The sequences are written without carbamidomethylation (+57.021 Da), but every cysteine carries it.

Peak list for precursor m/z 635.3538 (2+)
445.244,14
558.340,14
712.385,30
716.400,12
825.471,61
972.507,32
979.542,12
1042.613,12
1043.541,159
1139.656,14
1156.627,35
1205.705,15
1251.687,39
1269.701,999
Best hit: LLAM[+15.9949]LTTYVTK - 90%
Monoisotopic mass: 1268.7050 Da; Mass error: -9.4 ppm; Bonds covered: 5 of 10; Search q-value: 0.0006
Identified fragments:
m/z 712.385: y6
m/z 825.471: y7
m/z 972.507: y8
m/z 1043.541: y9
m/z 1156.627: y10
m/z 445.244: b4
m/z 558.340: b5
m/z 979.542: y9-CH4SO

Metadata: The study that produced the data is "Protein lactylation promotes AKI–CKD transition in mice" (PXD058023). Organism: Mus musculus. The sample: material: kidney. Digest: trypsin. The experiment used timsTOF Pro as its mass spectrometer. Multiply charged fragments may be listed at their singly charged m/z, since the data were charge-deconvoluted.